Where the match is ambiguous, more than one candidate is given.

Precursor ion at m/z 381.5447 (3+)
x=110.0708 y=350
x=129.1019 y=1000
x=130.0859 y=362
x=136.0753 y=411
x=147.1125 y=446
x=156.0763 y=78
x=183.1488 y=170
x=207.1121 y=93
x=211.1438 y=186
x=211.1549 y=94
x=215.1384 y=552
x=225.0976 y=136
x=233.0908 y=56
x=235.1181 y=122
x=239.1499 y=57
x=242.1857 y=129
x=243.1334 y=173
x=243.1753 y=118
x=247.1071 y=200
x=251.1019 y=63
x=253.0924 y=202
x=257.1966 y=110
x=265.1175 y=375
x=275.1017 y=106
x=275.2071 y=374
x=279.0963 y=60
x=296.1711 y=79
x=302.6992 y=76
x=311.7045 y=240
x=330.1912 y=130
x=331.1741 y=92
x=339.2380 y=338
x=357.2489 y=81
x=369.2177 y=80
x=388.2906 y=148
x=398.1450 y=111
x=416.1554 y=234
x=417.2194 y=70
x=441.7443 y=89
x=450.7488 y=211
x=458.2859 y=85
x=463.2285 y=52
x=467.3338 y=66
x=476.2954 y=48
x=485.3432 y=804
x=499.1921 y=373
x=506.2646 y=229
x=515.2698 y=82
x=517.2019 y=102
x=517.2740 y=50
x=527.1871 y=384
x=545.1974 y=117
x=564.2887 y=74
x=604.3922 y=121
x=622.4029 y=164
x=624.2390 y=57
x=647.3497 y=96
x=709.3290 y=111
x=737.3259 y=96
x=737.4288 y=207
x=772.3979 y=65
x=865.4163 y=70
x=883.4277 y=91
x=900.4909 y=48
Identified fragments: 110.0708 -> Imm-H | 129.1019 -> y_1-H2O | 130.0859 -> y_1-NH3 | 136.0753 -> Imm-Y | 147.1125 -> y_1 | 183.1488 -> PL-CO internal | 211.1438 -> PL internal | 215.1384 -> a_2 | 225.0976 -> DH-CO internal | 235.1181 -> HP internal | 242.1857 -> LK internal | 243.1334 -> b_2 | 243.1753 -> y_4^2 | 251.1019 -> YD-CO internal | 253.0924 -> DH internal | 257.1966 -> y_2-H2O | 275.2071 -> y_2 | 279.0963 -> YD internal | 311.7045 -> y_5^2 | 339.2380 -> PLK internal | 369.2177 -> y_6^2 | 388.2906 -> y_3 | 416.1554 -> YDH internal | 441.7443 -> y_7-H2O^2 | 450.7488 -> y_7^2 | 463.2285 -> DHPL internal | 467.3338 -> y_4-H2O | 476.2954 -> HPLK internal | 485.3432 -> y_4 | 506.2646 -> y_8-H2O^2 | 515.2698 -> y_8^2 | 545.1974 -> EYDH internal | 622.4029 -> y_5 | 737.3259 -> b_6-H2O | 737.4288 -> y_6 | 900.4909 -> y_7
Interpretation: LEYDHPLKK (prob. 99%)
Molecular formula: C53H83N13O15
Bonds covered: 8 of 8
Protein match: Nck-associated protein 1-like (NCKAP1L, P55160)
Taxon: Homo sapiens
Precursor neutral mass: 1141.612 Da

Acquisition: Taxonomy: Homo sapiens. Fragmentation: HCD.